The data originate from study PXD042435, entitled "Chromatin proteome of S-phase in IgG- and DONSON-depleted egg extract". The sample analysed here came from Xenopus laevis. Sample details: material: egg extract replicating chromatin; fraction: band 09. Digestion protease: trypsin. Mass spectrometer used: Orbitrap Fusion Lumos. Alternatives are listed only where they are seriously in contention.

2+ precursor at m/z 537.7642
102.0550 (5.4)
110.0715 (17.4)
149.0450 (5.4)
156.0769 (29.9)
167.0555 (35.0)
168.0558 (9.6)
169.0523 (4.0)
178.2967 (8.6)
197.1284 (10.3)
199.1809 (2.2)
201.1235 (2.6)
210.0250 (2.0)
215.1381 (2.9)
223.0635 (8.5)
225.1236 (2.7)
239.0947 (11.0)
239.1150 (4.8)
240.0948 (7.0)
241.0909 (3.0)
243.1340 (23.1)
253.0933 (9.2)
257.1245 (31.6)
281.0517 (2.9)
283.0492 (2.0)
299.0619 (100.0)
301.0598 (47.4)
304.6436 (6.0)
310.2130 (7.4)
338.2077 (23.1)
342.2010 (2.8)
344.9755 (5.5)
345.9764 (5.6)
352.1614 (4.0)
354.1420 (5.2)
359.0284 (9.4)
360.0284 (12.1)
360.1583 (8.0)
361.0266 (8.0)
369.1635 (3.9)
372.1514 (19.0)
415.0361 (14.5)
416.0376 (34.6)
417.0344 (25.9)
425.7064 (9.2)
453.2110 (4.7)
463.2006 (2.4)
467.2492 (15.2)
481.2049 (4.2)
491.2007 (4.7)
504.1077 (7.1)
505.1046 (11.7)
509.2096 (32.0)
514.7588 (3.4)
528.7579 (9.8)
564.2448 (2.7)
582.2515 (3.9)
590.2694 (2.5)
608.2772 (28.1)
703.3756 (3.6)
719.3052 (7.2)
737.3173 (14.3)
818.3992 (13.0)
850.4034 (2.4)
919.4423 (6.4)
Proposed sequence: (pyro)-QLLEVHDTH, probability 0.99
Mods: cyclisation to pyroglutamate on the N-terminus; Molecular formula: C47H71N13O16; Precursor error: -0.3 ppm; Intensity explained: 48%; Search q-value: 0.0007; Source protein: Keratin, type I cytoskeletal 19 (krt19.S, A0A8J0TY67); Position in protein: 426-434; Protein's organism: Xenopus laevis
Ion assignments: {"E immonium": 102.0550, "H immonium": 110.0715, "y1": 156.0769, "a2": 197.1284, "int LE-CO": 215.1381, "b2": 225.1236, "y2-H2O": 239.1150, "int LE": 243.1340, "int HD": 253.0933, "y2": 257.1245, "y5++": 304.6436, "a3": 310.2130, "b3": 338.2077, "int LEV": 342.2010, "int VHD": 352.1614, "y3-H2O": 354.1420, "y6-H2O++": 360.1583, "y6++": 369.1635, "y3": 372.1514, "y7++": 425.7064, "int VHDT": 453.2110, "b4": 467.2492, "int EVHD": 481.2049, "y4-H2O": 491.2007, "y4": 509.2096, "p-H2O++": 528.7579, "y5-H2O": 590.2694, "y5": 608.2772, "b6": 703.3756, "y6-H2O": 719.3052, "y6": 737.3173, "b7": 818.3992, "y7": 850.4034, "b8": 919.4423}